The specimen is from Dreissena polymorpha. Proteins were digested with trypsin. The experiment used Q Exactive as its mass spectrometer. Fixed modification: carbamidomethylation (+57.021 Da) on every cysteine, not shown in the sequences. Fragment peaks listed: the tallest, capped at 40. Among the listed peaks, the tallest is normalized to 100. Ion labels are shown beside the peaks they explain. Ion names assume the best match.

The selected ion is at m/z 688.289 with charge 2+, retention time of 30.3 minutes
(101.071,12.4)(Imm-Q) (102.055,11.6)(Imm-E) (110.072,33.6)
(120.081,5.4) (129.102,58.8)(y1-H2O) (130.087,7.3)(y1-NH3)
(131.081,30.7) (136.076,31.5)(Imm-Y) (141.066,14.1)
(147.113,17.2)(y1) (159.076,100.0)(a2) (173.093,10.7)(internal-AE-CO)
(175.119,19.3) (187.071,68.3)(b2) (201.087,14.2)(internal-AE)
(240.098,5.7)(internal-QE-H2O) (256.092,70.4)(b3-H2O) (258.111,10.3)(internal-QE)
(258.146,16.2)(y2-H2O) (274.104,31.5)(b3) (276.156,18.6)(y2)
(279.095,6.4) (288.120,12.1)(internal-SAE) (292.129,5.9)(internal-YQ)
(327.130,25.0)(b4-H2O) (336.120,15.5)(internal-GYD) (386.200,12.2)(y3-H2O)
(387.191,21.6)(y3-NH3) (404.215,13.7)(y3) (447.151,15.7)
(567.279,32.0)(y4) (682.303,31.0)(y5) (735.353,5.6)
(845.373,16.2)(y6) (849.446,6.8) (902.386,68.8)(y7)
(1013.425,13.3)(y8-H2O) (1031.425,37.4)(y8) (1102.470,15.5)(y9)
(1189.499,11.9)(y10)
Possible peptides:
1. DASAEGYDYQEK [confident, 99%]
Modifications: none | Molecular formula: C58H82N14O25 | Intensity explained: 86% | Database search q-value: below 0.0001 | Source protein: SH3 domain-containing protein (DPMN_053026, A0A9D4CMY5) | Location: 245-256